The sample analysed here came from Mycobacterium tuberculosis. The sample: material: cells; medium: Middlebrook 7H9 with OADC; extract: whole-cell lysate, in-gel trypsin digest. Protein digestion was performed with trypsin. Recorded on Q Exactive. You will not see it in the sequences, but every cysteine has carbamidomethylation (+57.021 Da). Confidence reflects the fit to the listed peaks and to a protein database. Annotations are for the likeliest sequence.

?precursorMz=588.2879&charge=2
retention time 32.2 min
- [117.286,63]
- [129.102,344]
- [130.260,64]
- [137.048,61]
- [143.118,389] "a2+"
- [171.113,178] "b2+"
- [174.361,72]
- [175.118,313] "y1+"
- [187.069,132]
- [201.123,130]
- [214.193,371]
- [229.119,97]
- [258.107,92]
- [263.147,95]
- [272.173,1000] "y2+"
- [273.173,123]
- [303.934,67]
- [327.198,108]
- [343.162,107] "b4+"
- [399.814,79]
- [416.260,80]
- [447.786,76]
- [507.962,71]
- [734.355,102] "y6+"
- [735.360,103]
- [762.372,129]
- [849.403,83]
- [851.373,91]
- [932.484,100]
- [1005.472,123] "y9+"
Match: AVDGVFAEDPR (confident, 99%)
Mods: none
Precursor mass error: -0.5 ppm
Explained intensity: 46%
Source protein: Uridylate kinase (pyrH, P9WHK5)
Position in protein: 186-196
Taxon: Mycobacterium tuberculosis